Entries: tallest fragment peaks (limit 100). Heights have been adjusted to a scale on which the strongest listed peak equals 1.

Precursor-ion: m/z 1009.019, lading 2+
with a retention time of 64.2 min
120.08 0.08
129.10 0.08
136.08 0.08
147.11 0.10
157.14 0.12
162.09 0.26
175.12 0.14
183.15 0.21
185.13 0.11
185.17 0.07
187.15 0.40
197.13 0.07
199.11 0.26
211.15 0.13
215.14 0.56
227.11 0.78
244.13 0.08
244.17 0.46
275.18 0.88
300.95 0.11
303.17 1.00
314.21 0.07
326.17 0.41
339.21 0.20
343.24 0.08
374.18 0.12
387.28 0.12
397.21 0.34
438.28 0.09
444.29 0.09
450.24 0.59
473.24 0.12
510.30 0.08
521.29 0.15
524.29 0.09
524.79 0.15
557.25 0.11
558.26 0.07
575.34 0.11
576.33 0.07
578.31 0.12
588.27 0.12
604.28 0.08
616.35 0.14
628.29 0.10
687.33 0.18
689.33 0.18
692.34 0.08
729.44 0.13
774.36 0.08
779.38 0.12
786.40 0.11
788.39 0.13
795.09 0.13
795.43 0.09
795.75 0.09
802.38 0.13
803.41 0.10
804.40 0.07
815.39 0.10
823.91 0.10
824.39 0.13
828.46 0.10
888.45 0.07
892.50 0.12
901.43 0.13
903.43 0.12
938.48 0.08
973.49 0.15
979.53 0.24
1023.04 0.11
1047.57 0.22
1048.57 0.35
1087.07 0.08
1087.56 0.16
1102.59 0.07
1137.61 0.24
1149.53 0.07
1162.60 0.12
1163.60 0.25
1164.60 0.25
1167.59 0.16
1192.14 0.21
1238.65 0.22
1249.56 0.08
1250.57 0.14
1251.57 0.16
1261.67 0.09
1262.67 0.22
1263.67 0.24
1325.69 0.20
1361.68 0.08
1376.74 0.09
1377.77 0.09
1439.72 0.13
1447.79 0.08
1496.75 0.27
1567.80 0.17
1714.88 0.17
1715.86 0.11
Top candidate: (+26.02)-IYFAGNSTSASYLNDLVR (confidence 90%)
Modified residues: an acetaldehyde adduct on the N-terminus | Calculated monoisotopic mass: 2015.9953 Da | Explained intensity: 31% | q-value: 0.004 | Stretches of unproven order: I1-Y2, S9-A10, N14-D15, L16-V17
Fragment ions:
175.12 y1
387.28 y3
616.35 y5
729.44 y6
892.50 y7
979.53 y8
1137.61 y10
1238.65 y11
1325.69 y12
1439.72 y13
1496.75 y14
1567.80 y15
1714.88 y16
303.17 b2
450.24 b3
521.29 b4
578.31 b5
692.34 b6
779.38 b7
275.18 a2
120.08 Imm-F
136.08 Imm-Y

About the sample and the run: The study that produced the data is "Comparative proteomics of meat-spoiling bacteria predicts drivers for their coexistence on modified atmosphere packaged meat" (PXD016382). Sample details: material: bacterial cells; medium: meat simulation medium; time: exponential growth phase. Cleaved with trypsin. These are HCD spectra acquired on Q Exactive HF-X.